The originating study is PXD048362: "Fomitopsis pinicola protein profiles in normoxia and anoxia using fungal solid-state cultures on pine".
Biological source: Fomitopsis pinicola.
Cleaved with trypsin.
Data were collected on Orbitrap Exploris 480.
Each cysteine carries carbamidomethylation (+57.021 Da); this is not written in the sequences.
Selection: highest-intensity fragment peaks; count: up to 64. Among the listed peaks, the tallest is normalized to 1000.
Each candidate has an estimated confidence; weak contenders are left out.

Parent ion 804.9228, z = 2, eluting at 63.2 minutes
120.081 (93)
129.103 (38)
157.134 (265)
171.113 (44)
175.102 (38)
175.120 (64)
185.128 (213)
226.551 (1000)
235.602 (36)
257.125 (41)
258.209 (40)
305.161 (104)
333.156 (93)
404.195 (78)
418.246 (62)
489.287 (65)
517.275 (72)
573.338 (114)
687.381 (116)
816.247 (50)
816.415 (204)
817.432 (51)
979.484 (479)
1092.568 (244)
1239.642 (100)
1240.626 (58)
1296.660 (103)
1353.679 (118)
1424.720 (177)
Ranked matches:
  AIAGGFIYENPTVTR (0.99)
Modifications: none
Formula: C73H113N19O22
Calculated monoisotopic mass: 1607.8308 Da
Matched intensity: 59%
Bond coverage: 10 of 14
Source protein: Carrier domain-containing protein (FOMPIDRAFT_1169721, S8F6C6)
Position in protein: 642-656
Order taken from the database: A1-I2, P11-T14
Fragment annotation:
120.081 (93) [imm F]
129.103 (38) [n/a]
157.134 (265) [a2]
171.113 (44) [n/a]
175.102 (38) [n/a]
175.120 (64) [y1]
185.128 (213) [b2]
226.551 (1000) [n/a]
235.602 (36) [n/a]
257.125 (41) [n/a]
258.209 (40) [n/a]
305.161 (104) [n/a]
333.156 (93) [int. AGGF]
404.195 (78) [n/a]
418.246 (62) [n/a]
489.287 (65) [n/a]
517.275 (72) [b6]
573.338 (114) [y5]
687.381 (116) [y6]
816.247 (50) [n/a]
816.415 (204) [y7]
817.432 (51) [n/a]
979.484 (479) [y8]
1092.568 (244) [y9]
1239.642 (100) [y10]
1240.626 (58) [n/a]
1296.660 (103) [y11]
1353.679 (118) [y12]
1424.720 (177) [y13]